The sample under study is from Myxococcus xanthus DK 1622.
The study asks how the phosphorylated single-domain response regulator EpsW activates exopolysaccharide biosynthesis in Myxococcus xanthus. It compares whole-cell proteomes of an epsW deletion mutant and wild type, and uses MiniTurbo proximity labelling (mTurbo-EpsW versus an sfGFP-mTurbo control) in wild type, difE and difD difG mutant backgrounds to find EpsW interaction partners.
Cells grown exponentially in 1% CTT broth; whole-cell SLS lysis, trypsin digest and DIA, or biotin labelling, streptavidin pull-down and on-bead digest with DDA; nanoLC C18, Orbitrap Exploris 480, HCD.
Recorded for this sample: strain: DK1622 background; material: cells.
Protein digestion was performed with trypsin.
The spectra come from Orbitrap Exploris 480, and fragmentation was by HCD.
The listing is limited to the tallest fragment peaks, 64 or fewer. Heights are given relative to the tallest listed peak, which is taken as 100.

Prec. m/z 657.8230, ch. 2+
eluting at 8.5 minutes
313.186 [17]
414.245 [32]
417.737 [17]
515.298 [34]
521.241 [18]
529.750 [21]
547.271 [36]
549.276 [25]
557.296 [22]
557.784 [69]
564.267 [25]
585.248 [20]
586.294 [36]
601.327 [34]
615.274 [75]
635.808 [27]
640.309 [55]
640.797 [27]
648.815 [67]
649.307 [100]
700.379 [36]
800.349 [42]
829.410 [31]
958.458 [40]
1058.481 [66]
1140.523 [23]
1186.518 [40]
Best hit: AEREEANPTAAR
Posterior probability: 0.99
Also possible: none
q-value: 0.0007
From protein: NADH-quinone oxidoreductase subunit B (nuoB, Q1D8S3)
Location: 167-178
Measured neutral mass: 1313.631 Da
Peptide ends: one end was not made by the enzyme
Order taken from the database: A1-E2, A6-N7, P8-A11
Fragment annotation: {"515.298": "y5", "700.379": "y7", "829.410": "y8", "958.458": "y9", "557.784": "y10^2", "615.274": "b5", "800.349": "b7", "1140.523": "b11", "549.276": "y10-17^2", "648.815": "precursor-18^2", "649.307": "precursor-17^2"}